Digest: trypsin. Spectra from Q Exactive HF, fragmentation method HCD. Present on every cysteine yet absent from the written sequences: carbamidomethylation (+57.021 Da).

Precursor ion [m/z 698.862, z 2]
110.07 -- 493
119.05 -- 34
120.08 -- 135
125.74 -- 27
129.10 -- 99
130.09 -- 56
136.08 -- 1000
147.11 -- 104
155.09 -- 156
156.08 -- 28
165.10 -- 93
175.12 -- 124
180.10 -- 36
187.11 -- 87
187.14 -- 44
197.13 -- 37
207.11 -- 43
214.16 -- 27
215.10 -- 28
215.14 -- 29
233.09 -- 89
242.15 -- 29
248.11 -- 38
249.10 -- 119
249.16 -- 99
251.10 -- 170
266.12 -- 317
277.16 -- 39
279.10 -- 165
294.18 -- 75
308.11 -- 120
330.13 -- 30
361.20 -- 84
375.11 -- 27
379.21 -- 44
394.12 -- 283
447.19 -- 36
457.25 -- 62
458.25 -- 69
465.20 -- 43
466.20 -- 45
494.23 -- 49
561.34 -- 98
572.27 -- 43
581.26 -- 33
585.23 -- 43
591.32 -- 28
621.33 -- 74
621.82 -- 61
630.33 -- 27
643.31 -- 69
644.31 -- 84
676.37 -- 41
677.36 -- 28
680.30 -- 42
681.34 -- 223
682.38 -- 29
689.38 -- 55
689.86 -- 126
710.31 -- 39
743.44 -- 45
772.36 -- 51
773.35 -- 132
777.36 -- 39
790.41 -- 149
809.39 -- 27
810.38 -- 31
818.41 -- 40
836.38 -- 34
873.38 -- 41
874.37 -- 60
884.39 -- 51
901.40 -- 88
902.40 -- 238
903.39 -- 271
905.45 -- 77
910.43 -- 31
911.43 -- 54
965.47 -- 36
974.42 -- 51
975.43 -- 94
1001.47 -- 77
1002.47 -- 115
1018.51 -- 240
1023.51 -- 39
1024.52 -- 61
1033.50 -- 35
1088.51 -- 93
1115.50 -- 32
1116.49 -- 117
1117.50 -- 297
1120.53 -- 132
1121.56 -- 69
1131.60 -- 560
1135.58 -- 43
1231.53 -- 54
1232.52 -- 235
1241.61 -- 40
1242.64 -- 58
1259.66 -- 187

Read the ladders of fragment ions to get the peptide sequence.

With a charge of 2+, the precursor at m/z 698.862 amounts to 1395.709 Da as a neutral molecule.

In the y series, reading runs from the C-terminus and begins at water plus a proton (19.018):
y1 175.12: +156.10 = R
y? 561.34: +386.22 = an unassigned stretch
y? 676.37: +115.03 = D
y? 790.41: +114.04 = N
y? 1018.51: +228.10 = a mass that would fit D + L/I, or E + V, or M + P, or N + N
y? 1131.60: +113.09 = L/I
y? 1259.66: +128.06 = Q
MH+ - last y ion: 137.06 = H

b series read N-terminus first; origin at a proton (1.007):
b2 266.12: +265.11 = a mass that would fit H + Q
b3 379.21: +113.09 = L/I
b4 494.23: +115.02 = D
b? 836.38: +342.15 = an unassigned stretch

Given the precursor mass, the b ion at 494.23 and the y ion at 790.41 break bonds that are 113.08 apart: L/I

Result: HQLDLND<386.22>R, incomplete where a mass is shown. Read L as L or I.

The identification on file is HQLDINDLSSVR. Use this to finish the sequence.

LSSV weighs 386.217, for the gap of 386.22.
Total: 1395.711 Da calculated, 1395.709 Da from the precursor.

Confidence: confident
Fragment matches: 110.07 immonium H | 175.12 y1 | 248.11 b2-H2O | 249.10 b2-NH3 | 266.12 b2 | 361.20 b3-H2O | 379.21 b3 | 494.23 b4 | 561.34 y5 | 621.33 y11-H2O²⁺ | 621.82 y11-NH3²⁺ | 630.33 y11²⁺ | 676.37 y6 | 689.86 prec-H2O²⁺ | 790.41 y7 | 836.38 b7 | 1018.51 y9 | 1131.60 y10 | 1242.64 y11-NH3 | 1259.66 y11